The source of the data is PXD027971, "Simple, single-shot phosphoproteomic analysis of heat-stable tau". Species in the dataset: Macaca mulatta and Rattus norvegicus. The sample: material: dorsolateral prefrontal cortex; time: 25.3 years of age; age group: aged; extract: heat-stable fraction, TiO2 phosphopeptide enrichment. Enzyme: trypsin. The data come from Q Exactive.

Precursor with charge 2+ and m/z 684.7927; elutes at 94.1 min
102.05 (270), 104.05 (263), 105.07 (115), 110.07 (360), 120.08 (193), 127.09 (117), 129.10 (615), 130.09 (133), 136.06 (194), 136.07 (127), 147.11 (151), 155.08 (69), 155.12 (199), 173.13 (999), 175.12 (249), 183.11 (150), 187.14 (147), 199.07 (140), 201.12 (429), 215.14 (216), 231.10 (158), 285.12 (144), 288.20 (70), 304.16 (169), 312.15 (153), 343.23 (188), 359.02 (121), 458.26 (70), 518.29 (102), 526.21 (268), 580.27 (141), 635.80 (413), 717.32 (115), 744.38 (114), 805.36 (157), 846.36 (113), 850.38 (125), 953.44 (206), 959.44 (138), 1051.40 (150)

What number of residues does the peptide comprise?
10 residues in total.

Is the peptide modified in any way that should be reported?
Yes. Reportable: phosphorylation on S1.

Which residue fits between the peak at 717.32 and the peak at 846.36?
The residue matching the gap of 129.04 is glutamate (E), residue mass 129.04.

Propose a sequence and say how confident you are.
S[Phospho]IELEHFEER
P(correct): 0.99

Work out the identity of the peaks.
mz,ion
102.05,imm. E
110.07,imm. H
120.08,imm. F
175.12,y(1)
183.11,b(2)-H3PO4
304.16,y(2)
312.15,b(3)-H3PO4
580.27,y(4)
635.80,prec-H3PO4^2
717.32,y(5)
846.36,y(6)
959.44,y(7)

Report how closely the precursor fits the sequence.
The m/z should be 684.7952 in theory, so the error is -3.7 ppm.

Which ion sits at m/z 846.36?
That's y(6) at m/z 846.36, in other words the last 6 residues (EHFEER), charge 1+.